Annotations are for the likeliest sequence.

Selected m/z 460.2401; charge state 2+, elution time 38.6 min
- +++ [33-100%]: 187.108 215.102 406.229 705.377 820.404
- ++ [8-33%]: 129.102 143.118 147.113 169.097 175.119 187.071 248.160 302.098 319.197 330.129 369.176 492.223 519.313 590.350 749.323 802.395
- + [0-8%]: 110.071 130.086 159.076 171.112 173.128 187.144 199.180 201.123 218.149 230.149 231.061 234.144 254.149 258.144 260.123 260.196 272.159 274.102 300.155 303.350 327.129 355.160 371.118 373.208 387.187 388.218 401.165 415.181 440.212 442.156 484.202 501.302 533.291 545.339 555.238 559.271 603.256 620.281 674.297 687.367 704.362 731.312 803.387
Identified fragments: 147.11: y1, 248.16: y2, 319.20: y3, 406.23: y4, 519.31: y5, 590.35: y6, 705.38: y7, 820.40: y8, 215.10: b2, 330.13: b3, 401.17: b4, 129.10: y1-18, 130.09: y1-17, 230.15: y2-18, 388.22: y4-18, 501.30: y5-18, 687.37: y7-18, 802.40: y8-18, 187.11: a2, 159.08: internal-SA, 173.13: internal-LS-28, 187.07: internal-DA, 201.12: internal-LS, 231.06: internal-DD, 254.15: internal-ALS-18, 260.12: internal-SAT, 272.16: internal-ALS, 300.16: internal-DAL, 302.10: internal-DDA, 373.21: internal-LSAT, 387.19: internal-DALS, 415.18: internal-DDAL
Likeliest peptide: VDDALSATK
Estimated confidence: 0.99
Share of listed intensity explained: 74%
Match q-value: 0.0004

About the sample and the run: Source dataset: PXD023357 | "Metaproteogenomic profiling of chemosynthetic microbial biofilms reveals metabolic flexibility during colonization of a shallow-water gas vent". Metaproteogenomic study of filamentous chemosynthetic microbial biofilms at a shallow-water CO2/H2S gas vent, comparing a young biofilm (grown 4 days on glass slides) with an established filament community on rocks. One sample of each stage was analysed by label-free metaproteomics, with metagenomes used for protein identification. Experimental condition: organism: microbial mat metagenome (Epsilon- and Gammaproteobacteria); material: filamentous microbial biofilm; setting: shallow-water marine gas vent, about 3 m depth; extract: total protein, Laemmli buffer and urea, in-gel trypsin digest; method: label-free nanoLC-MS/MS, C18, Q Exactive HF, data-dependent acquisition. The proteins underwent trypsin digestion.